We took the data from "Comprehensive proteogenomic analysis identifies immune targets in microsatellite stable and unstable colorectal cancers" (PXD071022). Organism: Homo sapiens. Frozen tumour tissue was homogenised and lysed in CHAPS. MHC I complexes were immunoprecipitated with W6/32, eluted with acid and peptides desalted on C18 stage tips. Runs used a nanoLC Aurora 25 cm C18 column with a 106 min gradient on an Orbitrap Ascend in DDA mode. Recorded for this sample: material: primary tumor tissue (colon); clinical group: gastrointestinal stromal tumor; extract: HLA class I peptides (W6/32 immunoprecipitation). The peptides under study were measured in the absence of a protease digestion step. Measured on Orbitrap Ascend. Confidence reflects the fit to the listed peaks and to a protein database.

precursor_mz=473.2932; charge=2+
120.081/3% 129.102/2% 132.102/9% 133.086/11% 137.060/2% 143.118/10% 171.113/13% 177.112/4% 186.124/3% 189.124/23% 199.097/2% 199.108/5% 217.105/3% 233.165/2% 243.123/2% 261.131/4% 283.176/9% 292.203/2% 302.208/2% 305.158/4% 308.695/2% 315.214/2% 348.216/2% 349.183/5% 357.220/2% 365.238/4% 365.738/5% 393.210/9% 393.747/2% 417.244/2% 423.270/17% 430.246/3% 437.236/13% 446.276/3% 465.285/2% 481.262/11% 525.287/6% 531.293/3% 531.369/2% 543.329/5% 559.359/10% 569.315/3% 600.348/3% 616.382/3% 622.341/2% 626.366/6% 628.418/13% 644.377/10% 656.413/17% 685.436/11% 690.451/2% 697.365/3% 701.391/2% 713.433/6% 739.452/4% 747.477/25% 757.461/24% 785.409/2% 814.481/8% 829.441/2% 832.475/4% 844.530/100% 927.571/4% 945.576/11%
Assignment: TPGKFLLGL
Chance of being right: 0.99
Calculated mass: 944.5695 Da
Precursor mass error: +2.5 ppm
Explained intensity: 60%
Cleavages seen: 7 of 8
From protein: Protein FAM8A1 (FAM8A1, Q9UBU6)
Measured neutral mass: 944.572 Da
Residues the ladder does not order: K4-F5
Matched peaks:
- 844.530: y8
- 747.477: y7
- 757.461: b7
- 189.124: y2
- 656.413: internal-PGKFLL
- 171.113: a2
- 945.576: precursor
- 644.377: b6
- 132.102: y1
- 283.176: internal-PGK
- 814.481: b8
- 626.366: b6-H2O
- 199.108: b2
- 543.329: internal-PGKFL
- 739.452: b7-H2O
- 446.276: internal-GKFL
- 616.382: a6
- 120.081: immonium F
- 531.293: b5
- 430.246: internal-PGKF
- 186.124: internal-GK
- 690.451: y6
- 302.208: y3